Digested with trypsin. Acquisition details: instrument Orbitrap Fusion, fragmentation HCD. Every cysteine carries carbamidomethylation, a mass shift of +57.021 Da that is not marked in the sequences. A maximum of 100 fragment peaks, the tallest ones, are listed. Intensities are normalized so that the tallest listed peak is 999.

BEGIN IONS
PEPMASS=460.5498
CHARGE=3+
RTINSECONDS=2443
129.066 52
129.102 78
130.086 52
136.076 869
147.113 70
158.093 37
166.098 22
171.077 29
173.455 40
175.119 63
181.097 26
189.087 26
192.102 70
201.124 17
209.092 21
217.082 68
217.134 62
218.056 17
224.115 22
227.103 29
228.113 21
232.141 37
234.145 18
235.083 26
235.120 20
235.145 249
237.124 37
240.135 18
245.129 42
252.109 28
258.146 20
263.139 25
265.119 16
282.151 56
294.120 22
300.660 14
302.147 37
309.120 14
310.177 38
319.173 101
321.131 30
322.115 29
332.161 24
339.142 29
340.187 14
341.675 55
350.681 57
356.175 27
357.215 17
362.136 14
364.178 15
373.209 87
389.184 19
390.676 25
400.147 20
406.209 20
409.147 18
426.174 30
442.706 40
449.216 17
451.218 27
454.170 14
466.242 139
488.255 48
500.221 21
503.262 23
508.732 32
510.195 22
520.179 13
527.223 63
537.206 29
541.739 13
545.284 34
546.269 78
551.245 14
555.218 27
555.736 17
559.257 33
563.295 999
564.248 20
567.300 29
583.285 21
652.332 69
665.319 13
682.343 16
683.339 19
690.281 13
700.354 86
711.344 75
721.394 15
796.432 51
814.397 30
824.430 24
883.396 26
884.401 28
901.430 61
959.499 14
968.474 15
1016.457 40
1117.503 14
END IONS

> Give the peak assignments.
* 175.119 = y1 +R
* 232.141 = y2 +G
* 319.173 = y3 +S
* 466.242 = y4 +F
* 563.295 = y5 +P
* 282.151 = y5++
* 700.354 = y6 +H
* 350.681 = y6++
* 814.397 = y7 +N
* 901.430 = y8 +S
* 451.218 = y8++
* 1016.457 = y9 +D
* 508.732 = y9++
* 1117.503 = y10 +T
* 559.257 = y10++
* 263.139 = b2 +VY
* 158.093 = y1-NH3
* 302.147 = y3-NH3
* 449.216 = y4-NH3
* 545.284 = y5-H2O
* 546.269 = y5-NH3
* 682.343 = y6-H2O
* 341.675 = y6-H2O++
* 884.401 = y8-NH3
* 442.706 = y8-NH3++
* 500.221 = y9-NH3++
* 245.129 = b2-H2O
* 235.145 = a2
* 189.087 = int(TD-CO)
* 217.082 = int(TD)
* 224.115 = int(NH-CO)
* 235.120 = int(HP)
* 237.124 = int(YT-CO)
* 252.109 = int(NH)
* 265.119 = int(YT)
* 321.131 = int(SNH-H2O)
* 332.161 = int(PFS)
* 339.142 = int(SNH)
* 389.184 = int(PFSG)
* 454.170 = int(DSNH)
* 136.076 = Imm-Y

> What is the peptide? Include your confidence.
VYTDSNHPFSGR, probability 99%

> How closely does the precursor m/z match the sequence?
Referenced to the computed m/z of 460.5495, the error is +0.7 ppm.